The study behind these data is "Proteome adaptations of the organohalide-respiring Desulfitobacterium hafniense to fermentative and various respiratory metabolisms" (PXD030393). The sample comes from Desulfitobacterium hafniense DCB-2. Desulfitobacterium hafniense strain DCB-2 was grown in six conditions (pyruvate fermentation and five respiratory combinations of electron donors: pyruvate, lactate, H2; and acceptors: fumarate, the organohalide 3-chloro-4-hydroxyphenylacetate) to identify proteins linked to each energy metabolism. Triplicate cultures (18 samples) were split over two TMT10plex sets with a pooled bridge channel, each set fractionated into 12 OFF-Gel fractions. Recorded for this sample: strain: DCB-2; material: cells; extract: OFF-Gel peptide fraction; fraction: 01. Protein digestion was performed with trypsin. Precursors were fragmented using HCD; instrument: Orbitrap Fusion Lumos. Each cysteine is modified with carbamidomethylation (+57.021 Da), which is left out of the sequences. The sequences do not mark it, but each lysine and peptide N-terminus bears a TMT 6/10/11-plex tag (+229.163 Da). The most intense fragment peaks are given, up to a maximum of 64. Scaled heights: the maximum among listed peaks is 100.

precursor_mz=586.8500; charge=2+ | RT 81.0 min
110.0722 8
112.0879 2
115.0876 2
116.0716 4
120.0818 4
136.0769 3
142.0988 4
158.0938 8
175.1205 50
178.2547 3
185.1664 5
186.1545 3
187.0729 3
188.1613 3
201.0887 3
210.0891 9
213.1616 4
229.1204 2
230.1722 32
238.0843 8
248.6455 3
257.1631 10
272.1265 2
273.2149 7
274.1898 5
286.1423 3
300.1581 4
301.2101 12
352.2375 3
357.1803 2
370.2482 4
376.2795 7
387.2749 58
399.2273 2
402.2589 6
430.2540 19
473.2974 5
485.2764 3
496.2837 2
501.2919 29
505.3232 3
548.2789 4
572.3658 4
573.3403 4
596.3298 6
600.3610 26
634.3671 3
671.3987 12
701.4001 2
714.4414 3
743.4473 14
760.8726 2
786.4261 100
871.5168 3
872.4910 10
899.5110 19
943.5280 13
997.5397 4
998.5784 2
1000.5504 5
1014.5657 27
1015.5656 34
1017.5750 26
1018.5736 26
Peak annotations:
y1 +R 175.12
y2 +V 274.19
y3 +L 387.27
y5 +AD 573.34
y7 +AV 743.45
y8 +E 872.49
b1 +A 301.21
b2 +E 430.25
b3 +A 501.29
b4 +V 600.36
b5 +A 671.40
b6 +D 786.43
b7 +L 899.51
b8 +V 998.58
y1-NH3 158.09
y2-NH3 257.16
y3-NH3 370.25
y4-NH3 485.28
a1 273.21
a2 402.26
a3 473.30
a4 572.37
a7 871.52
internal-LV-CO 185.17
internal-AD 187.07
internal-EA 201.09
internal-LV 213.16
internal-DL 229.12
internal-VAD 286.14
internal-EAV 300.16
internal-AVAD 357.18
internal-VADL 399.23
immonium R-NH3 112.09
intact tag 230.17
Call: AEAVADLVR
ID confidence: secure, 99%
Also possible: none close
Molecular formula: C48[13C]4H90N13[15N]O16
Calculated monoisotopic mass: 1171.6764 Da
Error: +7.7 ppm
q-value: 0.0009
Taxon: Desulfitobacterium hafniense
Residues the ladder does not order: none